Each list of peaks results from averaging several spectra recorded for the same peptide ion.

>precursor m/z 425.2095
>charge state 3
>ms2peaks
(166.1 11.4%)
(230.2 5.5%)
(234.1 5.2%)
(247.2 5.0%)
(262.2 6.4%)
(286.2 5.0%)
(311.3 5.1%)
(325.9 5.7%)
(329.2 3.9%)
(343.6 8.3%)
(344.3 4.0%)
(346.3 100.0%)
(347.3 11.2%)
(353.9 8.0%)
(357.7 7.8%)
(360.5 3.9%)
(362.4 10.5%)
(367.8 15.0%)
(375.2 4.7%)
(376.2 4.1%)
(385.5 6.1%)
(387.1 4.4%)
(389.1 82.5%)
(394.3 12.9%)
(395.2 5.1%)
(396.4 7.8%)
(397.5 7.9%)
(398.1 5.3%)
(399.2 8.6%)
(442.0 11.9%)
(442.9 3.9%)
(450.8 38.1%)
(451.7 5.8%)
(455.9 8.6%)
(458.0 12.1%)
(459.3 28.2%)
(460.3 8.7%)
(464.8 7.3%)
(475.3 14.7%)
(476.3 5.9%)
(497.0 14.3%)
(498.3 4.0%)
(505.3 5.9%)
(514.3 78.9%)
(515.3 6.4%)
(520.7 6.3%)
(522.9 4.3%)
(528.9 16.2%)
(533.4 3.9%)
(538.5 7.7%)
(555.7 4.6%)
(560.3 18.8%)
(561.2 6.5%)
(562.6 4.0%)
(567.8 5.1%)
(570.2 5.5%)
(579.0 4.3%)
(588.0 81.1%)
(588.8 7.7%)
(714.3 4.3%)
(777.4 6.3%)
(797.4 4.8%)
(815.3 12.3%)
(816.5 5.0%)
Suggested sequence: VM(ox)LHGC(cam)TIGNR
P(correct): 99%
Other contenders: none
Mods: oxidation on M2 and carbamidomethylation on C6
Calculated mass: 1272.6067 Da
Bonds covered: 7 of 10
From protein: Protein YrdA (yrdA, P0A9W9)
Ion assignments: y3 346.3 | y4 459.3 | y5 560.3 | y7 777.4 | y7^2 389.1 | y8^2 458.0 | y9^2 514.3 | y10^2 588.0 | b2 247.2 | b6 714.3 | b6^2 357.7 | b7 815.3 | b8^2 464.8 | b7-H2O^2 399.2 | b8-H2O^2 455.9 | y4 iso1 460.3 | y5 iso1 561.2

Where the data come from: This sample is of Escherichia coli origin. Fragmented by CID. Expect fragment mass errors of up to 0.5 m/z.